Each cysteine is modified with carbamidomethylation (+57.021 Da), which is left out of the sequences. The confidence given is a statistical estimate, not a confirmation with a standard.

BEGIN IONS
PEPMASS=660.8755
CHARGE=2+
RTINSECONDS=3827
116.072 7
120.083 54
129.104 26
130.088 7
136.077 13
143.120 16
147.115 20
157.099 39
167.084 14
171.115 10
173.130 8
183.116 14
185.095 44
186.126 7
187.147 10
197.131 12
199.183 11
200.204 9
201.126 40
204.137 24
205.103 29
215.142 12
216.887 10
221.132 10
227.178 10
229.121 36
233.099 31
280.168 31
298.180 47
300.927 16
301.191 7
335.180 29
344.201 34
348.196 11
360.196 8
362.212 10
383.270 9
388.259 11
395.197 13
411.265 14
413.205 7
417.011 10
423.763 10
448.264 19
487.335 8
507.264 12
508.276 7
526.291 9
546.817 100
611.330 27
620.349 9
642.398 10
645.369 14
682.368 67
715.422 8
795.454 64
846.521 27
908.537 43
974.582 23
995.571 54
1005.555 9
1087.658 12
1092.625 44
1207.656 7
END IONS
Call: IDPSLIAYLMGK
Estimated confidence: almost certain, 99%
Could also be: none
Modified residues: none
Backbone bonds with an ion: 11 of 11
Precursor neutral mass: 1319.736 Da
Residues the ladder does not order: none
Interpreted peaks: 129.104: y(1)-H2O; 130.088: y(1)-NH3; 136.077: immonium Y; 147.115: y(1); 157.099: int(PS-CO); 167.084: int(PS-H2O); 185.095: int(PS); 186.126: y(2)-H2O; 199.183: int(LI-CO); 201.126: a(2); 204.137: y(2); 227.178: int(LI); 229.121: b(2); 298.180: a(3); 335.180: y(3); 348.196: int(IAY); 395.197: b(4)-H2O; 411.265: int(PSLI); 413.205: b(4); 448.264: y(4); 526.291: b(5); 546.817: y(10) 2+; 611.330: y(5); 645.369: int(PSLIAY); 682.368: y(6); 795.454: y(7); 908.537: y(8); 995.571: y(9); 1092.625: y(10); 1207.656: y(11)

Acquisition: Recorded for this sample: material: bacterial cells; medium: meat simulation medium; time: exponential growth phase. Protease for the digest: trypsin. Note that the data were acquired on Q Exactive HF-X with HCD fragmentation.